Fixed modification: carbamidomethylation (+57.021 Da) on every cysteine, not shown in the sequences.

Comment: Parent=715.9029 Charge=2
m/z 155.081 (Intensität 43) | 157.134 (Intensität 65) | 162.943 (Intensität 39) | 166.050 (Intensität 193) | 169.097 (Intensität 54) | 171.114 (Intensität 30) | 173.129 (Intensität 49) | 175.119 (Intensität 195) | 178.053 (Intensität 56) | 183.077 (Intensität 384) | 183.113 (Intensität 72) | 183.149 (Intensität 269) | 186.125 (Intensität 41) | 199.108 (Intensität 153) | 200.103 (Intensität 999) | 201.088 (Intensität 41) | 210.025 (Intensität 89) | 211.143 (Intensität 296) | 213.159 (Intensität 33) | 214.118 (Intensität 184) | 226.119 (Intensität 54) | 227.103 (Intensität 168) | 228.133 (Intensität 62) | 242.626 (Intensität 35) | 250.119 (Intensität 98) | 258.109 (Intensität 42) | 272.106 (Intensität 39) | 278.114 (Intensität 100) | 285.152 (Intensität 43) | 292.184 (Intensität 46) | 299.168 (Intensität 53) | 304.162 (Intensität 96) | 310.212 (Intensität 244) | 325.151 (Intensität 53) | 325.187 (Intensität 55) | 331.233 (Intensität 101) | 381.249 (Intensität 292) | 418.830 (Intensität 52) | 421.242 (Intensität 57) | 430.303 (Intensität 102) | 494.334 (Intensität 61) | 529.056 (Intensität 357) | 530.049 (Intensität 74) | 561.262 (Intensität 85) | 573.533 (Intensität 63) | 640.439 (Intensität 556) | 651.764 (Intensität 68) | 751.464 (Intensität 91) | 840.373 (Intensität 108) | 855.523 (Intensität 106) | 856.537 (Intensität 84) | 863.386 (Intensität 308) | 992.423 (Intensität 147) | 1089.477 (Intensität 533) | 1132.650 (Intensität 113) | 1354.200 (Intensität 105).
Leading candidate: AQVNYSQPLVAIK
Assignment confidence: almost certain
Modifications: none
Mass error: -1.2 ppm
Cleavages seen: 6 of 12
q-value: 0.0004
Annotation: 331.233 = y3+ | 430.303 = y4+ | 640.439 = y6+ | 855.523 = y8+ | 1132.650 = y10+ | 200.103 = b2+ | 299.168 = b3+ | 751.464 = y7-NH3+ | 183.077 = b2-NH3+ | 310.212 = PLV internal | 381.249 = PLVA internal | 494.334 = PLVAI internal

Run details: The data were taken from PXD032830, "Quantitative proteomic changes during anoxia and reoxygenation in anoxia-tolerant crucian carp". Tissue lysis, acetone precipitation, reduction and alkylation, trypsin digestion, ZipTip C18 cleanup; nano-LC on a 50 cm PepMap C18 column with a Q Exactive, data-dependent top-10 HCD, label-free quantification. The sample: organism: Carassius carassius. The protein sample was treated with trypsin for digestion. Instrument used: Q Exactive.